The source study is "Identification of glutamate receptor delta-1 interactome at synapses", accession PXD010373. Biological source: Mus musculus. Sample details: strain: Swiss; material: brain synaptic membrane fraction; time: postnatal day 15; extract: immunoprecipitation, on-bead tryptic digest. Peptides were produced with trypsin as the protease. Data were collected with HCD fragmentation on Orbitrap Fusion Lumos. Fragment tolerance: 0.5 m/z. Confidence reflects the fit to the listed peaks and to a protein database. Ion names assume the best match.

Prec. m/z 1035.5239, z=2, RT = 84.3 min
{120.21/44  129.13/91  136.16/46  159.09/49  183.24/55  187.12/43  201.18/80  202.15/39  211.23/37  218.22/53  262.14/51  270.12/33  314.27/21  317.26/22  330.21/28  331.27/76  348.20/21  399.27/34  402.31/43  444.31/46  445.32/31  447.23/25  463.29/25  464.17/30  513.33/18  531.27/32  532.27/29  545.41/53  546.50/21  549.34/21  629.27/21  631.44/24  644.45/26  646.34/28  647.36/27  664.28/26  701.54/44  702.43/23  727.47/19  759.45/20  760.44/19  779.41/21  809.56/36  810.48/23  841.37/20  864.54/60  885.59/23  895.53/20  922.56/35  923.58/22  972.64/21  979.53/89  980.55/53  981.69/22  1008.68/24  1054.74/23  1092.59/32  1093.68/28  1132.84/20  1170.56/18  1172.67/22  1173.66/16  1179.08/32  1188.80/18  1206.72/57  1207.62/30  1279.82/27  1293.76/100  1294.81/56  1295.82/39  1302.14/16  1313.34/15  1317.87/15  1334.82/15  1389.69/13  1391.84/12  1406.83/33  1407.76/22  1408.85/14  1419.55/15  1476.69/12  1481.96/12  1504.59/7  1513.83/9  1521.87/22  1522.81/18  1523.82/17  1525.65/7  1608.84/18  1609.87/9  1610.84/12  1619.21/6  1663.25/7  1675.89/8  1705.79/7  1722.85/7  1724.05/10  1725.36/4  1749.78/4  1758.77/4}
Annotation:
| m/z | ion |
|---|---|
| 218.22 | y2 |
| 331.27 | y3 |
| 444.31 | y4 |
| 545.41 | y5 |
| 644.45 | y6 |
| 701.54 | y7 |
| 864.54 | y8 |
| 979.53 | y9 |
| 1092.59 | y10 |
| 1206.72 | y11 |
| 1293.76 | y12 |
| 1406.83 | y13 |
| 1521.87 | y14 |
| 201.18 | b2 |
| 348.20 | b3 |
| 549.34 | b5 |
| 664.28 | b6 |
| 1525.65 | b14 |
| 129.13 | y1-18 |
| 314.27 | y3-17 |
| 1705.79 | y16-17 |
| 330.21 | b3-18 |
| 531.27 | b5-18 |
| 646.34 | b6-18 |
| 759.45 | b7-18 |
| 1608.84 | y15 or b15-18 |
| 120.21 | imm. F |
| 136.16 | imm. Y |
| 546.50 | y5 isotope |
| 702.43 | y7 isotope |
| 980.55 | y9 isotope |
| 1093.68 | y10 isotope |
| 1207.62 | y11 isotope |
| 1294.81 | y12 isotope |
| 1407.76 | y13 isotope |
| 1522.81 | y14 isotope |
Interpretation: EAFNSDLSNIDYGVTILAK (almost certain, 99%)
Molecular formula: C92H144N22O32; Monoisotopic mass: 2069.0317 Da; Precursor mass error: +0.7 ppm; Explained intensity: 51%; Bonds covered: 15 of 18; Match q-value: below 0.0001